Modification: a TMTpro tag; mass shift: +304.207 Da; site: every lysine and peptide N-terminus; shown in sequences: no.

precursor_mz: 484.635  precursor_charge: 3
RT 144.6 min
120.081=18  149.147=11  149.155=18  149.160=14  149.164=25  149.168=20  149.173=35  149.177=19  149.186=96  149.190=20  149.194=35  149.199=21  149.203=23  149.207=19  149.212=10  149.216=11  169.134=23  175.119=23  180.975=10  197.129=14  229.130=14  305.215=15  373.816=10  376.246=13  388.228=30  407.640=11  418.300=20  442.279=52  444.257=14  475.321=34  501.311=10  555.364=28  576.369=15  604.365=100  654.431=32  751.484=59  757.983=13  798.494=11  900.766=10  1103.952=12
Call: LGEPPVLPVAR - near certain
Mods: only the fixed ones
Molecular formula: C61[13C]7H115N15[15N]2O17
Calculated mass: 1450.8832 Da
Intensity explained: 46%
Species: Mus musculus
Stretches of unproven order: P8-A10
Marked peaks: 175.119 y1 | 442.279 y4 | 555.364 y5 | 654.431 y6 | 751.484 y7 | 376.246 y7^2 | 418.300 b1 | 475.321 b2 | 604.365 b3 | 229.130 y2-NH3 | 576.369 a3 | 169.134 PV-CO internal | 197.129 PV internal | 305.215 intact tag

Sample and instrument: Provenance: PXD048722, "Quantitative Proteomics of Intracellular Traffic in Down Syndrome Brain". Sample from Mus musculus. The sample: strain: Ts65Dn x B6C3F1 offspring; material: cerebral cortex synaptic fraction; extract: Triton-insoluble synaptic fraction. The protease here was trypsin. Mass spectrometer: Orbitrap Fusion.